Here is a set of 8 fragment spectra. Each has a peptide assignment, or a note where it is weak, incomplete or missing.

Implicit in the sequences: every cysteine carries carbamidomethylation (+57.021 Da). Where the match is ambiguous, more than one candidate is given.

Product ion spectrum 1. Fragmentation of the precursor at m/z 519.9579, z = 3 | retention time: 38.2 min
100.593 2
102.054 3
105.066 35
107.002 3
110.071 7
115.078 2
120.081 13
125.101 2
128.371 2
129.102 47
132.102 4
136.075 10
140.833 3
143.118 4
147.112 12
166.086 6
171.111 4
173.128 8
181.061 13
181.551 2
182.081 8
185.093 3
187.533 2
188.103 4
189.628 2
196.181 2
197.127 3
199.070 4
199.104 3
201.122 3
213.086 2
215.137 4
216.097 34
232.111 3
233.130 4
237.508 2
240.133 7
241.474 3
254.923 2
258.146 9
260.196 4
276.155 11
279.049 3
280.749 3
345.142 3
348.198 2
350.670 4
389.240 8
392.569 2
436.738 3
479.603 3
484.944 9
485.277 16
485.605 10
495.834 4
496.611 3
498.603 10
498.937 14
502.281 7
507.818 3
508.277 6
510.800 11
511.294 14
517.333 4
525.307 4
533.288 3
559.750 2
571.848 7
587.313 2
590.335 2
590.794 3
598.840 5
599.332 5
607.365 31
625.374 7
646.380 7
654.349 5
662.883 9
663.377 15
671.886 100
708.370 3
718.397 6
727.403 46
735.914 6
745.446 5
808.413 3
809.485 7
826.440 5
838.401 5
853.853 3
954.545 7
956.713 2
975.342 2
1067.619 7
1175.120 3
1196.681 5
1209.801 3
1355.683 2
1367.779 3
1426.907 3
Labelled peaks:
m/z 147.112: y1
m/z 276.155: y2
m/z 389.240: y3
m/z 517.333: y4
m/z 646.380: y5
m/z 745.446: y6
m/z 507.818: y8²⁺
m/z 571.848: y9²⁺
m/z 607.365: y10²⁺
m/z 671.886: y11²⁺
m/z 735.914: y12²⁺
m/z 216.097: b2
m/z 345.142: b3
m/z 350.670: b6²⁺
m/z 129.102: y1-H2O
m/z 258.146: y2-H2O
m/z 662.883: y11-H2O²⁺
m/z 663.377: y11-NH3²⁺
m/z 727.403: y12-NH3²⁺
m/z 199.070: b2-NH3
m/z 188.103: a2
m/z 102.054: imm E
What it could be: {"SQEAQRIVEKLEK": "high"}
Calculated monoisotopic mass: 1556.8522 Da; Protein: Trifunctional enzyme subunit alpha, mitochondrial (HADHA, P40939)

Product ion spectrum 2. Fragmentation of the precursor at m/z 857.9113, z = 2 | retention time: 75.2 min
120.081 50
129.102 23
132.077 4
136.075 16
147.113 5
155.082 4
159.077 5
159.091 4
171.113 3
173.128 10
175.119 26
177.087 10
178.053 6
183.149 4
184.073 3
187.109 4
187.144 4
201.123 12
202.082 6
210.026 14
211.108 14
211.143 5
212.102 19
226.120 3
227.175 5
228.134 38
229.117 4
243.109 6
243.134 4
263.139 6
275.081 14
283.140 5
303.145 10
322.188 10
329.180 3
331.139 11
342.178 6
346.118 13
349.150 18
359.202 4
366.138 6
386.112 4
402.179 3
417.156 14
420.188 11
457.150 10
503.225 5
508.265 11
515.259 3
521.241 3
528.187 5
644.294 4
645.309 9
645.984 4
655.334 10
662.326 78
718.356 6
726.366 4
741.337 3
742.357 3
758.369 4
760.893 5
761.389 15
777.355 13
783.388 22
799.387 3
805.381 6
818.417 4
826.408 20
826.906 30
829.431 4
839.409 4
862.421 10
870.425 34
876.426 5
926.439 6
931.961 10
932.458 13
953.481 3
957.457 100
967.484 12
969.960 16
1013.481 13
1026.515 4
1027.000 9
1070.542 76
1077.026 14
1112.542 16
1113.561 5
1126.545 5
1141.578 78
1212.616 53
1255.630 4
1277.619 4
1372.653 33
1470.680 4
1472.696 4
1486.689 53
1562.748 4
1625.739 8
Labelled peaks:
m/z 175.119: y1
m/z 322.188: y2
m/z 508.265: y3
m/z 655.334: y4
m/z 726.366: y5
m/z 783.388: y6
m/z 870.425: y7
m/z 957.457: y8
m/z 1070.542: y9
m/z 1141.578: y10
m/z 1212.616: y11
m/z 1372.653: y12
m/z 1486.689: y13
m/z 228.134: b2
m/z 342.178: b3
m/z 211.108: b2-NH3
m/z 173.128: int. LS-CO
m/z 201.123: int. LS
m/z 243.109: int. QN
m/z 275.081: int. NC
m/z 346.118: int. NCA
m/z 417.156: int. NCAA
m/z 120.081: imm F
m/z 159.091: imm W
What it could be: {"VQNCAALSSGAFWFR as its M+1 isotope": "fairly high"}
Calculated monoisotopic mass: 1712.8093 Da; Protein: Microfibril-associated glycoprotein 4 (MFAP4, P55083)

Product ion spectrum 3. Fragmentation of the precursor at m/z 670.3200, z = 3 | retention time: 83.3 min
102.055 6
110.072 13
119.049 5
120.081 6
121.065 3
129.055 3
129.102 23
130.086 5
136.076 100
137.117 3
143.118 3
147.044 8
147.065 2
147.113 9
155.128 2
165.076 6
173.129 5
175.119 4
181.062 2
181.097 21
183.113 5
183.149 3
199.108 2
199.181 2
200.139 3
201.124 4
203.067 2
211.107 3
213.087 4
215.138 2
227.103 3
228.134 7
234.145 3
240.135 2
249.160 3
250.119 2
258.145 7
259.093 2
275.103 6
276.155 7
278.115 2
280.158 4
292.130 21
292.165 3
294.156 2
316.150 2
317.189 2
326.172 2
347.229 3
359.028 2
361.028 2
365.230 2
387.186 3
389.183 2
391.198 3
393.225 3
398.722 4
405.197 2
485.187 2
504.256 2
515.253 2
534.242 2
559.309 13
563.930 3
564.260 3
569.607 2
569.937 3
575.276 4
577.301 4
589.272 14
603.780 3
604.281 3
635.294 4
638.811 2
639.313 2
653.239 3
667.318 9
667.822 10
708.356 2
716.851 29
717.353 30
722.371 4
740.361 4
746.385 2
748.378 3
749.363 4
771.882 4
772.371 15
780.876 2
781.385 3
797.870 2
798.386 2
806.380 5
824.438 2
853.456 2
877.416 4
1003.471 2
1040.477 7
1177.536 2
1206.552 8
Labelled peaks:
m/z 147.113: y1
m/z 276.155: y2
m/z 405.197: y3
m/z 534.242: y4
m/z 635.294: y5
m/z 748.378: y6
m/z 877.416: y7
m/z 1040.477: y8
m/z 1177.536: y9
m/z 589.272: y9²⁺
m/z 638.811: y10²⁺
m/z 667.318: y11²⁺
m/z 716.851: y12²⁺
m/z 780.876: y13²⁺
m/z 575.276: y14³⁺
m/z 129.102: y1-H2O
m/z 130.086: y1-NH3
m/z 258.145: y2-H2O
m/z 387.186: y3-H2O
m/z 771.882: y13-H2O²⁺
m/z 772.371: y13-NH3²⁺
m/z 102.055: a1
m/z 200.139: int. QV-CO
m/z 215.138: int. LT
m/z 228.134: int. QV
m/z 259.093: int. EE
m/z 292.130: int. YQ
m/z 294.156: int. GVH
m/z 391.198: int. YQV
m/z 393.225: int. VGVH
m/z 110.072: imm H
m/z 136.076: imm Y
m/z 639.313: y10²⁺ isotope
m/z 667.822: y11²⁺ isotope
m/z 717.353: y12²⁺ isotope
m/z 781.385: y13²⁺ isotope
What it could be: {"Q[+0.9840]RYQVGVHYELTEEEK": "low", "QRYQ[+0.9840]VGVHYELTEEEK": "very low", "QRYQVGVHYELTEEEK as its M+1 isotope": "very low"}
Protein: Cytoplasmic dynein 1 heavy chain 1 (DYNC1H1, Q14204)

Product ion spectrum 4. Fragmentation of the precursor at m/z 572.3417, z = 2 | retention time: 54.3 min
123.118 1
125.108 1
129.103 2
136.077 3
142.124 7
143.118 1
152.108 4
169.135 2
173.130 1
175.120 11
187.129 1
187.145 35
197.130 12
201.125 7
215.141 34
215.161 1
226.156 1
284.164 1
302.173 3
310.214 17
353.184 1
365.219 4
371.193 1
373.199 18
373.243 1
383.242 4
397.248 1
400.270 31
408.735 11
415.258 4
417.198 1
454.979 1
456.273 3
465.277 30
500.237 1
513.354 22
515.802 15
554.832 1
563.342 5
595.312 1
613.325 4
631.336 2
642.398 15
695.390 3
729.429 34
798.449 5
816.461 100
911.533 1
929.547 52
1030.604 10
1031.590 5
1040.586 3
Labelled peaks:
m/z 175.120: y1
m/z 400.270: y3
m/z 513.354: y4
m/z 642.398: y5
m/z 729.429: y6
m/z 365.219: y6²⁺
m/z 816.461: y7
m/z 408.735: y7²⁺
m/z 929.547: y8
m/z 465.277: y8²⁺
m/z 1030.604: y9
m/z 515.802: y9²⁺
m/z 215.141: b2
m/z 415.258: b4
m/z 631.336: b6
m/z 383.242: y3-NH3
m/z 798.449: y7-H2O
m/z 911.533: y8-H2O
m/z 456.273: y8-H2O²⁺
m/z 197.130: b2-H2O
m/z 310.214: b3-H2O
m/z 397.248: b4-H2O
m/z 613.325: b6-H2O
m/z 187.145: a2
m/z 563.342: parent-H2O²⁺
m/z 173.130: int. IS-CO
m/z 201.125: int. IS
m/z 226.156: int. PK
m/z 284.164: int. TIS-H2O
m/z 302.173: int. TIS
m/z 417.198: int. ISSE
What it could be: {"LTISSEIPKR": "high"}
Calculated monoisotopic mass: 1142.6659 Da; Protein: RAD50-interacting protein 1 (RINT1, Q6NUQ1)

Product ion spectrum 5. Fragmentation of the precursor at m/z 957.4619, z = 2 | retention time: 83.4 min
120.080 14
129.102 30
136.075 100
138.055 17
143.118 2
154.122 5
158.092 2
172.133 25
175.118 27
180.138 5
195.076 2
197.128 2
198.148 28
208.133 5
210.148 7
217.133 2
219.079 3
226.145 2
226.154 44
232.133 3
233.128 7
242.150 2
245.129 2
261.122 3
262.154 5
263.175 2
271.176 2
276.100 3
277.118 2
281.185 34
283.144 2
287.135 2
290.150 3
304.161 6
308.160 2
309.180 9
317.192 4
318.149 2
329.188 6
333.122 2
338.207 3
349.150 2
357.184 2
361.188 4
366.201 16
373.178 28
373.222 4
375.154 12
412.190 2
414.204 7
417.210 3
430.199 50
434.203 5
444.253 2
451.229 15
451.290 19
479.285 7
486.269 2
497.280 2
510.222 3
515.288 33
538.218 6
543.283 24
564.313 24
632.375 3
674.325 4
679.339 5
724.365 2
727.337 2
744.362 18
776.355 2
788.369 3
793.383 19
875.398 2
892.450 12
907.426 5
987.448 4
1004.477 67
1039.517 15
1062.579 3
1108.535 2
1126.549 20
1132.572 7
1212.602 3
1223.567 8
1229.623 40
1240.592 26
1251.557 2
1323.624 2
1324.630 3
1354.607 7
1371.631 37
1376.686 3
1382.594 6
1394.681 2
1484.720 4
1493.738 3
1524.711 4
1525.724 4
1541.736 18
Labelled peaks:
m/z 175.118: y1
m/z 304.161: y2
m/z 451.229: y3
m/z 564.313: y4
m/z 679.339: y5
m/z 793.383: y6
m/z 892.450: y7
m/z 1039.517: y8
m/z 1126.549: y9
m/z 1240.592: y10
m/z 1371.631: y11
m/z 1484.720: y12
m/z 1541.736: y13
m/z 242.150: b2
m/z 158.092: y1-NH3
m/z 287.135: y2-NH3
m/z 434.203: y3-NH3
m/z 776.355: y6-NH3
m/z 1108.535: y9-H2O
m/z 1223.567: y10-NH3
m/z 1354.607: y11-NH3
m/z 1524.711: y13-NH3
m/z 143.118: a1
m/z 333.122: int. MNS
m/z 349.150: int. NSF
m/z 361.188: int. FVN
m/z 120.080: imm F
m/z 1525.724: y13-NH3 isotope
What it could be: {"[+42.0106]-KAMGIMNSFVNDIFER": "fairly high"}
Calculated monoisotopic mass: 1912.9175 Da

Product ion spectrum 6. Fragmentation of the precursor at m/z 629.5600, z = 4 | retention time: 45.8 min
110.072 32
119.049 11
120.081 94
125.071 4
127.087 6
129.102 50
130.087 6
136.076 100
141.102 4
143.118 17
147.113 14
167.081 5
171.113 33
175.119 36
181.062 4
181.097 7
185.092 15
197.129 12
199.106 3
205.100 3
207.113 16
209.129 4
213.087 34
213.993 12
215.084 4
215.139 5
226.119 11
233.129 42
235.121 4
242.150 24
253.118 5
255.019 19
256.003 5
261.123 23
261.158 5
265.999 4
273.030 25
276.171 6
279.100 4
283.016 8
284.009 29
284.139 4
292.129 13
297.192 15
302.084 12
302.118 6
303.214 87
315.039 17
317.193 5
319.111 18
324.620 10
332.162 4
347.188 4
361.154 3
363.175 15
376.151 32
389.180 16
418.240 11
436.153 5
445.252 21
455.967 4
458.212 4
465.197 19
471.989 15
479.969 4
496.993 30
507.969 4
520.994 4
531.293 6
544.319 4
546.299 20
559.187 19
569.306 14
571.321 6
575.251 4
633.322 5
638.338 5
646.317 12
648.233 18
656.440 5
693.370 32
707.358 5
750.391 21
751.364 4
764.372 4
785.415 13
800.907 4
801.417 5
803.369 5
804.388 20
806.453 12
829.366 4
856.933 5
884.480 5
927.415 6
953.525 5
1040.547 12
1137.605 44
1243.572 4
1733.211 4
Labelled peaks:
m/z 175.119: y1
m/z 303.214: y2
m/z 418.240: y3
m/z 546.299: y4
m/z 693.370: y5
m/z 347.188: y5²⁺
m/z 806.453: y6
m/z 953.525: y7
m/z 1040.547: y8
m/z 1137.605: y9
m/z 569.306: y9²⁺
m/z 750.391: y12²⁺
m/z 800.907: y13²⁺
m/z 261.123: b2
m/z 233.129: a2
m/z 167.081: int. PS-H2O
m/z 171.113: int. TP-CO
m/z 181.097: int. TP-H2O
m/z 185.092: int. PS
m/z 199.106: int. TP
m/z 226.119: int. PQ
m/z 261.158: int. FL
m/z 292.129: int. YQ
m/z 332.162: int. PSF
m/z 363.175: int. PQH
m/z 389.180: int. PYQ
m/z 110.072: imm H
m/z 120.081: imm F
m/z 136.076: imm Y
What it could be: {"YPYQSFQTPQHPSFLFQDKR as its M+1 isotope": "medium"}

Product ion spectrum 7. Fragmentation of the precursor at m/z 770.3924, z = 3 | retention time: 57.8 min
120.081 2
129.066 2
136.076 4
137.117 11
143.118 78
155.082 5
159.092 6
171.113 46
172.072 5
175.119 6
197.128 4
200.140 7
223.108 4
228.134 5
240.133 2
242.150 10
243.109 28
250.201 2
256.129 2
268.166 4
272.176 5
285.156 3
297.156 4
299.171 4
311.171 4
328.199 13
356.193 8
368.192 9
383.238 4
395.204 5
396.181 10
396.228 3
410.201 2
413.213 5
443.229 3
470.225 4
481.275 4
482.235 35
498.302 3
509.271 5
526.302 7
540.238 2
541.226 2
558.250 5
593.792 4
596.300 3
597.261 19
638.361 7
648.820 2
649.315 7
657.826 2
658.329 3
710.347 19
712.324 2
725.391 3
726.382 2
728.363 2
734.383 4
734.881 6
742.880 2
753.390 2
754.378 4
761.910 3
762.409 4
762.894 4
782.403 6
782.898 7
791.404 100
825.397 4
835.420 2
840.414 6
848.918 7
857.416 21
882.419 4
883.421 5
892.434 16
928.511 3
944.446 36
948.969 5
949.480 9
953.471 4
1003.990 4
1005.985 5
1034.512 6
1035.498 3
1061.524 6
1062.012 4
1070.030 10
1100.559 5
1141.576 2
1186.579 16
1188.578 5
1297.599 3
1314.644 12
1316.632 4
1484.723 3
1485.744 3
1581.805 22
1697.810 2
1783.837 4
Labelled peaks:
m/z 710.347: y6
m/z 1314.644: y11
m/z 657.826: y11²⁺
m/z 742.880: y13²⁺
m/z 1581.805: y14
m/z 791.404: y14²⁺
m/z 848.918: y15²⁺
m/z 1783.837: y16
m/z 892.434: y16²⁺
m/z 948.969: y17²⁺
m/z 1005.985: y18²⁺
m/z 1034.512: y19²⁺
m/z 1070.030: y20²⁺
m/z 171.113: b2
m/z 242.150: b3
m/z 299.171: b4
m/z 413.213: b5
m/z 526.302: b6
m/z 728.363: b8
m/z 825.397: b9
m/z 882.419: b10
m/z 953.471: y8-NH3
m/z 648.820: y11-H2O²⁺
m/z 649.315: y11-NH3²⁺
m/z 734.383: y13-NH3²⁺
m/z 782.403: y14-H2O²⁺
m/z 782.898: y14-NH3²⁺
m/z 840.414: y15-NH3²⁺
m/z 883.421: y16-H2O²⁺
m/z 1061.524: y20-NH3²⁺
m/z 395.204: b5-H2O
m/z 396.181: b5-NH3
m/z 509.271: b6-NH3
m/z 596.300: b7-NH3
m/z 734.881: b15-H2O²⁺
m/z 1697.810: b17-NH3
m/z 143.118: a2
m/z 498.302: a6
m/z 129.066: int. AG
m/z 172.072: int. GN
m/z 228.134: int. NI
m/z 120.081: imm F
m/z 136.076: imm Y
What it could be: {"AVAGNISDPGLQ[+0.9840]KSFLDSGYRI": "fairly high"}
Calculated monoisotopic mass: 2308.1699 Da; Protein: Vinculin (VCL, P18206)

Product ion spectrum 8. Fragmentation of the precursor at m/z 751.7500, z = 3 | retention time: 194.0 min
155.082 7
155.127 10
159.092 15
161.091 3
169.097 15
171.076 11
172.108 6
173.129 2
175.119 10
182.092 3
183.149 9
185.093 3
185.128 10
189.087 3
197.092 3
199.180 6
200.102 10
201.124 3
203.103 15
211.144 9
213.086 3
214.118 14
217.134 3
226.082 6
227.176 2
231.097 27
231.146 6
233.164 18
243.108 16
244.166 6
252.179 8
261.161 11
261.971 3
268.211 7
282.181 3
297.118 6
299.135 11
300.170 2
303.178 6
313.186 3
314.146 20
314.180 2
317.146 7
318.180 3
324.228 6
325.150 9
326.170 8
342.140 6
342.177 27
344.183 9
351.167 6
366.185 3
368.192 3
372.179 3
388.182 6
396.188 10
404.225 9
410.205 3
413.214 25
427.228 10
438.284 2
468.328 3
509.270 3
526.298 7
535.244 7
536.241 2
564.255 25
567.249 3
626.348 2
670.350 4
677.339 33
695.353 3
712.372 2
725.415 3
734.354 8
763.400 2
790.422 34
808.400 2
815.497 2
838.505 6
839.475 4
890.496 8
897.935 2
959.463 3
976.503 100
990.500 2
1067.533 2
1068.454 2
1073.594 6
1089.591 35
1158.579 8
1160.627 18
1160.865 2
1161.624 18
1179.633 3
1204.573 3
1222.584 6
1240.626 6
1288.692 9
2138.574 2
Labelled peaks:
m/z 175.119: y1
m/z 303.178: y3
m/z 404.225: y4
m/z 564.255: y5
m/z 677.339: y6
m/z 790.422: y7
m/z 976.503: y8
m/z 1089.591: y9
m/z 1160.627: y10
m/z 1288.692: y11
m/z 313.186: int. QAI
m/z 314.146: int. NQA
m/z 342.177: int. VNQ
m/z 413.214: int. VNQA
m/z 427.228: int. NQAI
m/z 159.092: imm W
m/z 1161.624: y10 isotope
What it could be: {"[+43.0058]-VSPLRRVNQAIWLLCTGAR": "high"}
Calculated monoisotopic mass: 2252.2324 Da; Protein: Small ribosomal subunit protein uS7 (RPS5, P46782)

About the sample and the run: Taxon: Homo sapiens. Spectra were acquired by HCD fragmentation.